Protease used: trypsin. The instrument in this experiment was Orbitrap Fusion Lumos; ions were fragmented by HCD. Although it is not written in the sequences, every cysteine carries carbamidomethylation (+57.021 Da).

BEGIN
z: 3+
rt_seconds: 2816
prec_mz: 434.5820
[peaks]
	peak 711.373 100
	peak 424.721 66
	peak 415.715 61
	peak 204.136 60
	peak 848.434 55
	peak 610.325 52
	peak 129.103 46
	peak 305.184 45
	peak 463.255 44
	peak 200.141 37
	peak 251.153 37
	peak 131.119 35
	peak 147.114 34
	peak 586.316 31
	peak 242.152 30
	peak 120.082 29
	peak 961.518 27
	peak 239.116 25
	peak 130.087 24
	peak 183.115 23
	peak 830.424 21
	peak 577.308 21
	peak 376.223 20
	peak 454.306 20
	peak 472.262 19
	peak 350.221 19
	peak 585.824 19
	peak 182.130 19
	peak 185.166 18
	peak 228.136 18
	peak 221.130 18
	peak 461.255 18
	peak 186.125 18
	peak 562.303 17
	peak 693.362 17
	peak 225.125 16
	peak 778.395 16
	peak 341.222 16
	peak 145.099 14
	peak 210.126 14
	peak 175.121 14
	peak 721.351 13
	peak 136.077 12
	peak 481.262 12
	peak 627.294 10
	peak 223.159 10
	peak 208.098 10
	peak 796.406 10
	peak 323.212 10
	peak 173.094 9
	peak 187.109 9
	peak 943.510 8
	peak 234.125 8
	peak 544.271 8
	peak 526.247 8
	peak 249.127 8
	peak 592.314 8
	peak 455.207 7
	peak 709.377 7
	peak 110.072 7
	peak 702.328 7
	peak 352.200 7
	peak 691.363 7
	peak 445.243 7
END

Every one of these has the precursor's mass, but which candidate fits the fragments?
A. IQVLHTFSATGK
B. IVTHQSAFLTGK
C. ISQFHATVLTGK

A = IQVLHTFSATGK.

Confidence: 99%
Peak labels:
711.373 y7
424.721 y8^2
415.715 y8-H2O^2
204.136 y2
848.434 y8
610.325 y6
129.103 y1-H2O
305.184 y3
463.255 y5
200.141 QV-CO internal
251.153 LH internal
147.114 y1
586.316 y11-NH3^2
242.152 b2
120.082 immonium F
961.518 y9
239.116 HT internal
130.087 y1-NH3
830.424 y8-H2O
376.223 y4
454.306 b4
472.262 y9-H2O^2
350.221 VLH internal
585.824 y11-H2O^2
228.136 QV internal
221.130 TF-CO internal
186.125 y2-H2O
693.362 y7-H2O
225.125 b2-NH3
341.222 b3
145.099 AT-CO internal
481.262 y9^2
223.159 LH-CO internal
323.212 b3-H2O
173.094 AT internal
187.109 y2-NH3
943.510 y9-H2O
249.127 TF internal
592.314 y6-H2O
110.072 immonium H
352.200 LHT internal
445.243 y5-H2O